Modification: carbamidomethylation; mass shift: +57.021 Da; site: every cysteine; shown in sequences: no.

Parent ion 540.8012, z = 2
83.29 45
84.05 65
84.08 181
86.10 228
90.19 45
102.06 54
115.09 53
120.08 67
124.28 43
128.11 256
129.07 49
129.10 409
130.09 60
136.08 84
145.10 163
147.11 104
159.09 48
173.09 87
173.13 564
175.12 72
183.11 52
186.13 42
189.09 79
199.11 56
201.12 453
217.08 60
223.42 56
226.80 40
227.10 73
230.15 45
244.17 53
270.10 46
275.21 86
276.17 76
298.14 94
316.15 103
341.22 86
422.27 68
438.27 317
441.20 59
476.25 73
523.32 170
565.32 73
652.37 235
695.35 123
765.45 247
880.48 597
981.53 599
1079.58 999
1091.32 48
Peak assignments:
ion	m/z
y1 +K	147.11
y2 +K	275.21
y3 +F	422.27
y4 +T	523.32
y5 +E	652.37
y6 +I	765.45
y7 +D	880.48
y8 +T	981.53
b2 +VT	201.12
b3 +D	316.15
y1-H2O	129.10
y1-NH3	130.09
b2-H2O	183.11
b3-H2O	298.14
a2	173.13
internal-TD-CO	189.09
internal-TD	217.08
internal-FK	276.17
immonium E-H2O	84.05
immonium K-NH3	84.08
immonium L/I	86.10
immonium E	102.06
immonium F	120.08
Shortlist:
* VTDIETFKK - near certain
Modified residues: none
Elemental formula: C49H81N11O16
Precursor mass error: +1.5 ppm
Bond coverage: 8 of 8
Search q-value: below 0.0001
Source protein: Elongation factor Tu (BJF96_g1463, A0A2J8D5X0)
Location: 299-307
Species: Verticillium dahliae
Residues the ladder does not order: none

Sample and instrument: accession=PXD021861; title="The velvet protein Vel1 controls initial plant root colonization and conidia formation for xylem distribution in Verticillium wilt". Material from Verticillium dahliae JR2 was analysed. Sample details: strain: JR2; material: mycelium; medium: potato dextrose medium; time: 72 h growth; extract: GFP-Trap affinity pull-down. Enzymatic digestion was performed using trypsin. Spectra were acquired on Q Exactive HF. Fragment peaks have been charge-reduced to 1+ wherever their charge could be determined.